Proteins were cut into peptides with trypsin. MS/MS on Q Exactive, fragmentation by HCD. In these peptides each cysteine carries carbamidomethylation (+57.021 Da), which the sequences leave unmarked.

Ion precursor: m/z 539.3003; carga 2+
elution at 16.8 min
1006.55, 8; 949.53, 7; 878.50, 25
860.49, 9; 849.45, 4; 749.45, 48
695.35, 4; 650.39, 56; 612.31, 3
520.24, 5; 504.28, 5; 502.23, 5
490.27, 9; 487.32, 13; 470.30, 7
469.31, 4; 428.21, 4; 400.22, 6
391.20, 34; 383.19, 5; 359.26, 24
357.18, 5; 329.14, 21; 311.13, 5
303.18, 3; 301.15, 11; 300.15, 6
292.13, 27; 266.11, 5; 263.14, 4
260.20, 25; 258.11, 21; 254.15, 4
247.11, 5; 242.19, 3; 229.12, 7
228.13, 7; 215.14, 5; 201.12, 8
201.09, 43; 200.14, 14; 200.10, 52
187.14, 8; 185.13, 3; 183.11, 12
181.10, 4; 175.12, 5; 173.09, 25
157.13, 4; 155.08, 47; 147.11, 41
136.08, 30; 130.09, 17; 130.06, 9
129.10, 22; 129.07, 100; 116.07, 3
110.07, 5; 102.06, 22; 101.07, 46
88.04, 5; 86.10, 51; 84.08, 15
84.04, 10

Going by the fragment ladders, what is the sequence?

A precursor at m/z 539.3003 with charge 2+ means a neutral mass of 1076.586 Da.

y-ion ladder, read starting at the C-terminus, from H2O plus a proton (19.018):
y1 147.11: +128.09 = K
y2 260.20: +113.09 = L/I
y3 359.26: +99.06 = V
y4 487.32: +128.06 = Q
y5 650.39: +163.07 = Y
y6 749.45: +99.06 = V
y7 878.50: +129.05 = E
y8 949.53: +71.03 = A
y9 1006.55: +57.02 = G
Last y ion to MH+: 71.04 = A

b series, N-terminal end first, starting from the mass of a proton (1.007):
b 129.07: +128.06 = maybe Q, or A + G; order not shown
b 200.10: +71.03 = A
b 329.14: +129.04 = E
b 428.21: +99.07 = V

We match the spectrum to AGAEVYQVLK, calculated mass 1076.587 Da. The masses do not tell L from I, so that choice is not read from the ladders.

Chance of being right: 99%
Ion assignments:
84.04  imm E-H2O
84.08  imm K-NH3
86.10  imm L/I
101.07  a2+
102.06  imm E
129.07  b2+
129.10  y1-H2O+
130.09  y1-NH3+
136.08  imm Y
147.11  y1+
173.09  internal AE-CO
200.10  b3+
200.14  internal QV-CO
201.09  internal AE
201.12  internal EV-CO
228.13  internal QV
229.12  internal EV
242.19  y2-H2O+
258.11  internal GAE
260.20  y2+
263.14  internal VY
292.13  internal YQ
300.15  internal AEV
301.15  a4+
311.13  b4-H2O+
329.14  b4+
357.18  internal GAEV
359.26  y3+
391.20  internal VYQ
400.22  a5+
428.21  b5+
469.31  y4-H2O+
470.30  y4-NH3+
487.32  y4+
490.27  internal VYQV
504.28  internal YQVL
520.24  internal EVYQ
650.39  y5+
749.45  y6+
860.49  y7-H2O+
878.50  y7+
949.53  y8+
1006.55  y9+